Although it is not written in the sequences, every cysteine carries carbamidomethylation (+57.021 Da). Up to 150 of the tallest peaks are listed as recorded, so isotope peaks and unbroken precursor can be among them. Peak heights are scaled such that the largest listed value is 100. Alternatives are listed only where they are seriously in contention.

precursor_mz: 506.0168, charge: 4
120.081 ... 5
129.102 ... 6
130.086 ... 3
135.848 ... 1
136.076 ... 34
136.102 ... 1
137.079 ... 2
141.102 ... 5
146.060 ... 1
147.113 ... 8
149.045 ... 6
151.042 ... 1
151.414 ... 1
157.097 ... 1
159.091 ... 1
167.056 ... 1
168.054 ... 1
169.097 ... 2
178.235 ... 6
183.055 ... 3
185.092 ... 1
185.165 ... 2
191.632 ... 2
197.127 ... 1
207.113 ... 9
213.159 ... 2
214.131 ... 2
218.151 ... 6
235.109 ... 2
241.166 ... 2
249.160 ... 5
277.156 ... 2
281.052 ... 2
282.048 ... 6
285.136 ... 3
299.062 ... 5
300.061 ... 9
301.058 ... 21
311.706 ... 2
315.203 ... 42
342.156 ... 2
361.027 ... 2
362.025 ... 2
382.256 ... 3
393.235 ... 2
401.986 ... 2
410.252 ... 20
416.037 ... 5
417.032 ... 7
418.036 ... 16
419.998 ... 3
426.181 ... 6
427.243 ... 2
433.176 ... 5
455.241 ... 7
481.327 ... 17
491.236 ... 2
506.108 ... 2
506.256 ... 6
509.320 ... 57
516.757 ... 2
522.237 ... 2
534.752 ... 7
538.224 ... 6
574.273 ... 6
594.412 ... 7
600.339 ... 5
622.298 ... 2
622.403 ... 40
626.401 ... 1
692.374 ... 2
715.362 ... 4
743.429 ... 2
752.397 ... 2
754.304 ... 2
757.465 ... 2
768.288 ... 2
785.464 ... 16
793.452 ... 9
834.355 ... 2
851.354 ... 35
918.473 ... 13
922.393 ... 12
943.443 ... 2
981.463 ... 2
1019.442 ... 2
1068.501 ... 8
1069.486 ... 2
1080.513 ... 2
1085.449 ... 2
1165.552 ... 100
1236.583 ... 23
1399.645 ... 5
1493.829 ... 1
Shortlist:
* GRPVVLYAPSEHDGLDPAK (99%)
Modified residues: none; Elemental formula: C90H141N25O28; Theoretical neutral mass: 2020.0378 Da; Precursor error: +0.2 ppm; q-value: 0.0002; Protein: Echinoderm microtubule-associated protein-like 2 isoform X1 (LOC113495774, A0A7E5VQQ3); Protein positions: 257-275; Measured neutral mass: 2020.038 Da; Order taken from the database: G1-R2, P3-V4, E11-H12, G14-D16
Labelled peaks:
m/z 129.10: y1-H2O
m/z 130.09: y1-NH3
m/z 136.08: immonium Y
m/z 137.08: immonium Y 13C
m/z 141.10: int(AP-CO)
m/z 147.11: y1
m/z 157.10: int(PS-CO)
m/z 169.10: int(AP)
m/z 185.09: int(PS)
m/z 185.17: int(VL-CO)
m/z 197.13: int(PV)
m/z 207.11: int(YA-CO)
m/z 213.16: int(VL)
m/z 214.13: b2
m/z 218.15: y2
m/z 235.11: int(YA)
m/z 249.16: int(LY-CO)
m/z 277.16: int(LY)
m/z 311.71: b6 2+
m/z 315.20: y3
m/z 382.26: a4
m/z 393.24: b7 2+
m/z 410.25: b4
m/z 481.33: a5
m/z 491.24: y9 2+
m/z 509.32: b5
m/z 534.75: y10 2+
m/z 574.27: y11-H2O 2+
m/z 594.41: a6
m/z 600.34: y6
m/z 622.40: b6
m/z 715.36: y7
m/z 785.46: b7
m/z 981.46: y9
m/z 1068.50: y10
m/z 1165.55: y11
m/z 1236.58: y12
m/z 1399.65: y13

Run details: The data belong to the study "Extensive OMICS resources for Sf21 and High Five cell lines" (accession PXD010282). The study's record names Spodoptera frugiperda and Trichoplusia ni. Recorded for this sample: strain: High Five; material: cells; extract: tryptic peptides, high pH reversed-phase prefractionated; method: MaxQuant Andromeda peak list, HCD FTMS. Proteolysis was carried out with trypsin. The peak lists were processed by MaxQuant, which moves fragments of known charge to their 1+ m/z.